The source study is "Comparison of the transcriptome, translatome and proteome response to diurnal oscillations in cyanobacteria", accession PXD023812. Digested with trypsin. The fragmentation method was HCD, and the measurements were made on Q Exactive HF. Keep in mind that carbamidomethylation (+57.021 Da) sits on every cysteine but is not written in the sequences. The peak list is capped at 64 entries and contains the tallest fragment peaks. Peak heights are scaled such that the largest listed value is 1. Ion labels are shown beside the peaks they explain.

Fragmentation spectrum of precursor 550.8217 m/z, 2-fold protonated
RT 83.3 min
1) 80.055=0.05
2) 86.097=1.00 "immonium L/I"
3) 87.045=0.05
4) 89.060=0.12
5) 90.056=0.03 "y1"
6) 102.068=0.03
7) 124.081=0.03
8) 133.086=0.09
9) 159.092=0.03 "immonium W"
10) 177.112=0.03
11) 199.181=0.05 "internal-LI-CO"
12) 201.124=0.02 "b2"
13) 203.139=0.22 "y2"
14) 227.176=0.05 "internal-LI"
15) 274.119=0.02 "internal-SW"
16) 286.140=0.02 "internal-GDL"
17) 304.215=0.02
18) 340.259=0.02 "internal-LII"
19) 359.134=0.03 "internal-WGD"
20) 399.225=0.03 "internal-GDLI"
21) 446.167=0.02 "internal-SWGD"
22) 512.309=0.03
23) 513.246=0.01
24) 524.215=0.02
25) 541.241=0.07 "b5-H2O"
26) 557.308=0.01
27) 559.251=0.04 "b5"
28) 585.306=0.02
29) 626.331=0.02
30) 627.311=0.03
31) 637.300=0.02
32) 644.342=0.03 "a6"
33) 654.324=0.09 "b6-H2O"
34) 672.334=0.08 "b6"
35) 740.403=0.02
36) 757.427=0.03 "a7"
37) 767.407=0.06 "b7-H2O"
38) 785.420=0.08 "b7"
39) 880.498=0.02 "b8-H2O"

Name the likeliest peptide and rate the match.
LSWGDLIILA
Confidence in the match: very strong

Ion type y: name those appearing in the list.
y1 and y2.

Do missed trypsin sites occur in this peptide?
No, none.